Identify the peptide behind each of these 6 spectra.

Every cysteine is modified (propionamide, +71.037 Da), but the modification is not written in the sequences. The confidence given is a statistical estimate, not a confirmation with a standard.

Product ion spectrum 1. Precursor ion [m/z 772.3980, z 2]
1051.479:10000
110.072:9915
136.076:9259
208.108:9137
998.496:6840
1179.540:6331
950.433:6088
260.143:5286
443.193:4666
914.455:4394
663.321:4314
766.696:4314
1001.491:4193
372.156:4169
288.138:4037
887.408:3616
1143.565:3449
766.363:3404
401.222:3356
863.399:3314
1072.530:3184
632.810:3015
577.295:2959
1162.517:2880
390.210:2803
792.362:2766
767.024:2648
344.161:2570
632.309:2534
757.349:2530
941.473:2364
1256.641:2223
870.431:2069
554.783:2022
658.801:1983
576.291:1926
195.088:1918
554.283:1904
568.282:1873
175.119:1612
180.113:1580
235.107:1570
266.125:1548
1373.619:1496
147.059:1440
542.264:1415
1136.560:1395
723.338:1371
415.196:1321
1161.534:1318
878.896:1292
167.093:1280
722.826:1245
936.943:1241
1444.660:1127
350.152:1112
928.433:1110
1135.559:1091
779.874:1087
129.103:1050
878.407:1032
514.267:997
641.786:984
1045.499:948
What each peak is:
260.143  a2
914.455  y9
1001.491  y10
288.138  b2
1143.565  y12
401.222  b3
1072.530  y11
1256.641  y13
147.059  a1
129.103  y1-H2O
Suggested sequence: CLLAASPENEAGGLK 90%
Calculated mass: 1542.7712 Da | Bond coverage: 5 of 14 | Residues whose order the peaks leave open: C1-L2, P7-K15

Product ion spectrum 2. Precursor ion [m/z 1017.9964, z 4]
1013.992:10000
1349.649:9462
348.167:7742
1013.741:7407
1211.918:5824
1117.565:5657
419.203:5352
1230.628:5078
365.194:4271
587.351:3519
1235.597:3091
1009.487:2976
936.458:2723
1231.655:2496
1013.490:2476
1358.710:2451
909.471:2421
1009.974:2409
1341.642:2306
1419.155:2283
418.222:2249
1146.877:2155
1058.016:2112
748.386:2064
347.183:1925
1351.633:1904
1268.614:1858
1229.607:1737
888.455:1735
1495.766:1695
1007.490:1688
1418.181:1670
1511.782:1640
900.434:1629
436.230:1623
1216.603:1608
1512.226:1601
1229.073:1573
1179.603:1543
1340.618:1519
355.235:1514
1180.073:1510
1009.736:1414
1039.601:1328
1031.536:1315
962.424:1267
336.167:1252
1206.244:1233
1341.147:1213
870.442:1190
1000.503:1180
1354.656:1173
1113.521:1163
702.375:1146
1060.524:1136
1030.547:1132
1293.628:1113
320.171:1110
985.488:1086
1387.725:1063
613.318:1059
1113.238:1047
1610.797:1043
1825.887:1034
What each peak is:
1013.992  precursor-NH3 4+ isotope
1349.649  y25 2+
348.167  b3-NH3
1013.741  precursor-NH3 4+
1211.918  y33 3+
1117.565  y9
419.203  b4-NH3
365.194  b3
587.351  y5
1235.597  y34 3+
1013.490  precursor-H2O 4+
1358.710  y11
1341.642  y25-NH3 2+ isotope
418.222  b4-H2O
1058.016  y19 2+
748.386  y12 2+
347.183  b3-H2O
1268.614  y35 3+
888.455  y7
1495.766  y12
1418.181  y26 2+
436.230  b4
1216.603  b11-H2O
1341.147  y25-NH3 2+
870.442  y7-H2O
1354.656  b12-NH3
702.375  y6
613.318  internal-PVTSVE
1610.797  y13
1825.887  y16
Suggested sequence: QHVAPVTSVEWHPQDSGVFAASGADHQITQWDLAVER 90%
Calculated mass: 4067.9514 Da | Bond coverage: 14 of 36 | Residues whose order the peaks leave open: Q1-H2, P5-W11, P13-V18, F19-A21, S22-A24, Q27-I28, T29-Q30, L33-R37

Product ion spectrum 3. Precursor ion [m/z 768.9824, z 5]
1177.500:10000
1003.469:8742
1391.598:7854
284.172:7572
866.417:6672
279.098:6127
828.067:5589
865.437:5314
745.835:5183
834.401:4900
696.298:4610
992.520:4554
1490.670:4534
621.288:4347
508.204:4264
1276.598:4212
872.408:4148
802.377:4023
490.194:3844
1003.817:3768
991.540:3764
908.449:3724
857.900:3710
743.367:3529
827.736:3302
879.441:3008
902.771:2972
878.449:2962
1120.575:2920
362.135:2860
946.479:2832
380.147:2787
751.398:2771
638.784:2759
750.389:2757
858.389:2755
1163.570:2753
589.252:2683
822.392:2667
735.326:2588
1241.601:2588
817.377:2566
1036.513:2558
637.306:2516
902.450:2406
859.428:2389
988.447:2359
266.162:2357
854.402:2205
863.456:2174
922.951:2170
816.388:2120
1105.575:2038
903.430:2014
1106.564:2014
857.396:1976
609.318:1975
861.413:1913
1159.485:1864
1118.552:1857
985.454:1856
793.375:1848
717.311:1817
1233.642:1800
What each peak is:
1177.500  y9
1391.598  y11
284.172  y2
866.417  y14 2+
279.098  b2
828.067  y21 3+ isotope
865.437  y22 3+
745.835  y12 2+
834.401  b7
696.298  y11 2+
1490.670  y12
621.288  b5
508.204  b4
872.408  y7
802.377  y13 2+
490.194  b4-H2O
908.449  y23 3+
857.900  y14-NH3 2+
743.367  y6
827.736  y21 3+
362.135  b3-H2O
380.147  b3
638.784  y10 2+
589.252  y9 2+
735.326  b6
817.377  b7-NH3
1036.513  y17 2+
988.447  b9-NH3
266.162  y2-H2O
854.402  y7-H2O
922.951  y15 2+
816.388  b7-H2O
857.396  y14-H2O 2+
1159.485  y9-H2O
1118.552  b10
985.454  y8-H2O
793.375  y13-H2O 2+
717.311  b6-H2O
Suggested sequence: DYTQINVGNLELSANHNILQIVDVCMESEKDHK 99%
Calculated mass: 3839.8458 Da | Bond coverage: 20 of 32 | Residues whose order the peaks leave open: D1-Y2, G8-L10, S13-H16, N17-I18, C25-M26, S28-D31, H32-K33

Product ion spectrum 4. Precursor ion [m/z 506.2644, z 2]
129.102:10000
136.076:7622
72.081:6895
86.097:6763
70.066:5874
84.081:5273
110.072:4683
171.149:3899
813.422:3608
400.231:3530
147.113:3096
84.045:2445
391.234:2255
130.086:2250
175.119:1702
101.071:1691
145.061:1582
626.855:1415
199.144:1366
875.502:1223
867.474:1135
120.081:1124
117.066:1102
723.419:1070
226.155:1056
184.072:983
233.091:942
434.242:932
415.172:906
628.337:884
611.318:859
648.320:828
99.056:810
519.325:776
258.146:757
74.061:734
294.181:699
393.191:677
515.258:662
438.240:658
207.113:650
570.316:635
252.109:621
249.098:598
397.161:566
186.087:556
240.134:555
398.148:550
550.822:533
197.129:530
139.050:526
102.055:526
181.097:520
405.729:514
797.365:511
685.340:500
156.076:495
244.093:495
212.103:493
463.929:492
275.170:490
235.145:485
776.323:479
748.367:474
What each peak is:
129.102  y1-H2O
70.066  Imm-P
84.081  Imm-K-NH3
147.113  y1
391.234  y3
130.086  y1-NH3
145.061  b2
867.474  y8
120.081  Imm-F
117.066  a2
723.419  y6
184.072  b3-H2O
434.242  y8 2+
519.325  y4
294.181  y2
405.729  y7 2+
Suggested sequence: GSGSGFKPFK 99%
Calculated mass: 1010.5185 Da | Bond coverage: 7 of 9 | Residues whose order the peaks leave open: G1-S2, G5-F6

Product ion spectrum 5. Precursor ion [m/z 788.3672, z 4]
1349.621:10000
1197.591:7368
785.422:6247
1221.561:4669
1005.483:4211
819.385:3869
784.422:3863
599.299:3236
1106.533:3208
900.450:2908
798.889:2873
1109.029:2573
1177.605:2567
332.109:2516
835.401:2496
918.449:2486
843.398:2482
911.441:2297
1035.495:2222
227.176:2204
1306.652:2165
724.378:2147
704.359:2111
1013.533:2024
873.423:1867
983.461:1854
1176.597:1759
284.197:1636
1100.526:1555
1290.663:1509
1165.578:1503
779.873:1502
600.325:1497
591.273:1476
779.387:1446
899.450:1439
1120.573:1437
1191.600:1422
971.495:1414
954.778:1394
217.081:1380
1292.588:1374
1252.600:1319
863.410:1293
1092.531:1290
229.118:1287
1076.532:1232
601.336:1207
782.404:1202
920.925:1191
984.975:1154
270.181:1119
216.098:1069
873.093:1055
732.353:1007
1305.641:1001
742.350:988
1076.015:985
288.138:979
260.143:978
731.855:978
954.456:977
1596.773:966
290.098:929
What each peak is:
1197.591  y9
599.299  y9 2+
798.889  y13 2+
1109.029  y18 2+
332.109  internal-DSE
835.401  y20 3+
843.398  y6
911.441  y22 3+
1035.495  y17 2+
873.423  y21 3+ isotope
983.461  y24 3+
1100.526  y8
1165.578  y19 2+
971.495  y7
1292.588  b11-H2O
1252.600  y20 2+
863.410  y14 2+
920.925  y15 2+
984.975  y16 2+
873.093  y21 3+
742.350  y5
954.456  y23 3+
1596.773  y13
290.098  b3
Suggested sequence: SDSEDICLFTKDEPNSTPEKTEQFYR 99%
Calculated mass: 3149.4135 Da | Bond coverage: 17 of 25 | Residues whose order the peaks leave open: S1-D2, P14-T17, E22-R26

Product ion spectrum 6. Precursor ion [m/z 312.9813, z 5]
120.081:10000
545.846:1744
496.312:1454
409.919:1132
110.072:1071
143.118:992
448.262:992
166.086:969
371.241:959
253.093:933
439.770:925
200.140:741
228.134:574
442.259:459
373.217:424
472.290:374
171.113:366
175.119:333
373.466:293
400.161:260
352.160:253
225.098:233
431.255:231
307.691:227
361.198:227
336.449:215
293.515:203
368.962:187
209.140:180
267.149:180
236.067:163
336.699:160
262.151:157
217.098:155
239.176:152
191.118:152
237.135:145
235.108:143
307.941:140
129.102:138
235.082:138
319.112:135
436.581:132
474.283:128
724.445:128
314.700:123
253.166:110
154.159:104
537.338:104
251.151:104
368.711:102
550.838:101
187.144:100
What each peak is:
120.081  Imm-F
545.846  y9 2+
496.312  y8 2+
409.919  y10 3+
110.072  Imm-H
448.262  y11 3+
371.241  y6 2+
253.093  internal-DH
439.770  y7 2+
228.134  y4-NH3 2+
472.290  y4
175.119  y1
400.161  internal-FDH
352.160  internal-DHV
225.098  internal-DH-CO
431.255  y7-NH3 2+
293.515  y7 3+
209.140  internal-HV-CO
262.151  y2
191.118  a2
237.135  internal-HV
724.445  y6-NH3
314.700  y5 2+
537.338  y9-NH3 2+
251.151  internal-LH
Suggested sequence: AFDHVLHLRPLSR 99%
Calculated mass: 1559.8685 Da | Bond coverage: 10 of 12 | Residues whose order the peaks leave open: A1-F2, P10-L11

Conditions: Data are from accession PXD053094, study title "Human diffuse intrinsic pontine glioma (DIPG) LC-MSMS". Sample source (organism): Homo sapiens. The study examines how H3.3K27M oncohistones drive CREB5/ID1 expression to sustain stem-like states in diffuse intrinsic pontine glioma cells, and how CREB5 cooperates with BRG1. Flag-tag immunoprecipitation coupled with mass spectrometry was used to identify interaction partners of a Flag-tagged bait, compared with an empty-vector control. Digestion: trypsin. Tandem mass spectra were obtained on Q Exactive HF by means of HCD fragmentation.